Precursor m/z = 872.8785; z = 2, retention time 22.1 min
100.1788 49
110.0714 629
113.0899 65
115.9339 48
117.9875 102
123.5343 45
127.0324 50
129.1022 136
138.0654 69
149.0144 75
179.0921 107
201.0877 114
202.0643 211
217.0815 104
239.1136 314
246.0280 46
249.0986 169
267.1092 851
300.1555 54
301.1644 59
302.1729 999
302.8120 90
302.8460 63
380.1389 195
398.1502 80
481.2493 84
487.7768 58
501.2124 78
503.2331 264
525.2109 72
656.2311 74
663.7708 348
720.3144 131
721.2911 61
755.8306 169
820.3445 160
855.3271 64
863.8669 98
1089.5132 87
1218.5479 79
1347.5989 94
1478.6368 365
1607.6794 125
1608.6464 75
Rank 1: HEMEEAQERADIAES 99%
Modified residues: none | Theoretical neutral mass: 1743.7370 Da | Precursor error: +3.1 ppm | Share of listed intensity explained: 60% | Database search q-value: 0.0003 | Neutral mass: 1743.742 Da | Order taken from the database: A6-Q7, E8-D11
Annotation: 110.0714 = immonium H, 201.0877 = int EA, 217.0815 = y2-H2O, 239.1136 = a2, 249.0986 = b2-H2O, 267.1092 = b2, 300.1555 = int ADI, 380.1389 = b3-H2O, 398.1502 = b3, 656.2311 = b5, 663.7708 = b11(2+), 720.3144 = b12(2+), 755.8306 = b13(2+), 820.3445 = b14(2+), 855.3271 = b7, 863.8669 = prec-H2O(2+), 1089.5132 = y10, 1218.5479 = y11, 1347.5989 = y12, 1478.6368 = y13, 1607.6794 = y14

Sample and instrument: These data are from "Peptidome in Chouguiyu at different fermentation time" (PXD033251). Sample: Siniperca chuatsi. Experimental condition: material: fermented fish (Chouguiyu); treatment: spontaneous fermentation; time: 8 days fermentation; extract: peptide extract (0.01 M HCl, ethanol deproteinised). The experiment did not involve protease digestion of the sample. Instrument: Q Exactive HF, HCD.